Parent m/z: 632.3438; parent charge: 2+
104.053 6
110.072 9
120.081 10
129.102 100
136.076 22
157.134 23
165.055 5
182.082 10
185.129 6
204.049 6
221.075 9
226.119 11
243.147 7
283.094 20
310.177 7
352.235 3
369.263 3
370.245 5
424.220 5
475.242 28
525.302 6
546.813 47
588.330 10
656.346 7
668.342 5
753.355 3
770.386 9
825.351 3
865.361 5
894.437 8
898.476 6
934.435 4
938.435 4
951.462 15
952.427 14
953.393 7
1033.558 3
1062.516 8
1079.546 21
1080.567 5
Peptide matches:
1) AIKGPELMNKY [99%]
Bonds covered: 7 of 10
Source protein: ATPase family gene 2 protein homolog A (AFG2A, Q8NB90)
Order taken from the database: A1-I2, P5-E6, L7-M8
Fragment assignments:
| m/z | ion |
|---|---|
| 104.05 | M immonium |
| 136.08 | Y immonium |
| 157.13 | a(2) |
| 182.08 | y(1) |
| 185.13 | b(2) |
| 310.18 | y(2) |
| 352.24 | b(4)-H2O |
| 370.25 | b(4) |
| 424.22 | y(3) |
| 668.34 | y(5) |
| 894.44 | y(7) |
| 934.44 | y(8)-NH3 |
| 951.46 | y(8) |
| 1062.52 | y(9)-NH3 |
| 1079.55 | y(9) |

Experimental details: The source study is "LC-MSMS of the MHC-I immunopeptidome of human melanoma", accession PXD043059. Sample source (organism): Homo sapiens. Sample details: extract: MHC class I immunoprecipitated peptides. The experiment did not involve protease digestion of the sample. For these measurements the instrument was orbitrap.